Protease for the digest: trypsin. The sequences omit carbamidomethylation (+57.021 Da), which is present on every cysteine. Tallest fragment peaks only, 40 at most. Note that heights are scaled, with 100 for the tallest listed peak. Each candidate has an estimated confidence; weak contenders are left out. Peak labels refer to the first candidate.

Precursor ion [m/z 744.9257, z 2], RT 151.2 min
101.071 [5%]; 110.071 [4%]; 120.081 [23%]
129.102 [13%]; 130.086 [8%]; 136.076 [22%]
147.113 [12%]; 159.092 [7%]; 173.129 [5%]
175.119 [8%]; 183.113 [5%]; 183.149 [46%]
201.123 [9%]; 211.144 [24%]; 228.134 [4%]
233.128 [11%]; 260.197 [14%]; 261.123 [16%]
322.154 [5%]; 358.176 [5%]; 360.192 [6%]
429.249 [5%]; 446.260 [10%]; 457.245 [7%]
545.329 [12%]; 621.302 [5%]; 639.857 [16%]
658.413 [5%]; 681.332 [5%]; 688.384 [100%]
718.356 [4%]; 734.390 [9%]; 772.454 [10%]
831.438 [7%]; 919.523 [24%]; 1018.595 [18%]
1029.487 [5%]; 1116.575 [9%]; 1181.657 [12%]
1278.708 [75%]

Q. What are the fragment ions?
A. 147.113 (y1+), 260.197 (y2+), 446.260 (y4+), 545.329 (y5+), 658.413 (y6+), 772.454 (y7+), 919.523 (y8+), 1018.595 (y9+), 1181.657 (y10+), 1278.708 (y11+), 639.857 (y11++), 688.384 (y12++), 211.144 (b2+), 831.438 (b7+), 129.102 (y1-H2O+), 130.086 (y1-NH3+), 183.149 (a2+), 228.134 (int(NI)), 233.128 (int(PY-CO)), 261.123 (int(PY)), 358.176 (int(PPY)), 360.192 (int(PYV)), 457.245 (int(PPYV)), 621.302 (int(PYVFN)), 718.356 (int(PPYVFN)), 734.390 (int(PYVFNI)), 120.081 (immonium F), 136.076 (immonium Y)

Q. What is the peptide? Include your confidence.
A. LPPYVFNIVGELK - 99%